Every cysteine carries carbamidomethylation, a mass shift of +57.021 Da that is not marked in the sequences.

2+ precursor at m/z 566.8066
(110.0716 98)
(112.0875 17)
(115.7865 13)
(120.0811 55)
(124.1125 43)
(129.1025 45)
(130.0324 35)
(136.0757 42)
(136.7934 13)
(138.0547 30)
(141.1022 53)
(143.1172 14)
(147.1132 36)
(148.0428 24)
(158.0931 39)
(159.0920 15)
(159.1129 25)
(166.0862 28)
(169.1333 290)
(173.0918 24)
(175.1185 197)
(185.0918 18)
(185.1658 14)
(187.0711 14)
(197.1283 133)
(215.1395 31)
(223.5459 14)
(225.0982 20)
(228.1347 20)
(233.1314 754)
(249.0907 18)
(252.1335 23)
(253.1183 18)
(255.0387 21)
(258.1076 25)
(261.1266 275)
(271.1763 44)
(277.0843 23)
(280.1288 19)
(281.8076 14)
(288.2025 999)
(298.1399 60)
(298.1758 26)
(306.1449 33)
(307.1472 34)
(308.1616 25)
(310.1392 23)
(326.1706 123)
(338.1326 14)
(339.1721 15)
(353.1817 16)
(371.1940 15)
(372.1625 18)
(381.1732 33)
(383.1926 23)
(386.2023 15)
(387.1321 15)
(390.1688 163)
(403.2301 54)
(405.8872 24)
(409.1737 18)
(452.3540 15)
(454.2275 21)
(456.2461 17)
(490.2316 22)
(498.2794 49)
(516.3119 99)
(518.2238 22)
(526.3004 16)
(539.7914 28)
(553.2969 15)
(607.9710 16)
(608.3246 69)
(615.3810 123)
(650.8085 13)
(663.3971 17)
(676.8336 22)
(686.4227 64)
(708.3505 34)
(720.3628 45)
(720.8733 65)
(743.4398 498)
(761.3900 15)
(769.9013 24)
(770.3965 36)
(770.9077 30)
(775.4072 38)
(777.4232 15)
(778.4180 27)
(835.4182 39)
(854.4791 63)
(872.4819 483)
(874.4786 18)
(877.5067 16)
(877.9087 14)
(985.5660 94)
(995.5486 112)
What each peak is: y1 at 175.1185, y4 at 615.3810, y5 at 686.4227, y7 at 872.4819, y8 at 985.5660, b2 at 261.1266, b5 at 518.2238, y1-NH3 at 158.0931, y7-H2O at 854.4791, b2-CH4SO at 197.1283, b4-CH4SO at 383.1926, b5-CH4SO at 454.2275, a2 at 233.1314, a5 at 490.2316, int. ADA at 258.1076, int. LADA at 371.1940, immonium R-NH3 at 112.0875
Proposed sequence: M(ox)LADAQRRR (confidence 0.85); alternatively other (confidence 0.15)
Monoisotopic mass: 1131.5931 Da
Intensity explained: 36%
Neutral mass: 1131.599 Da
Order not fixed by the main ion series: A3-D4, Q6-R8

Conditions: Enzyme used for proteolysis: trypsin. Fragment spectra were generated by HCD and measured on Q Exactive.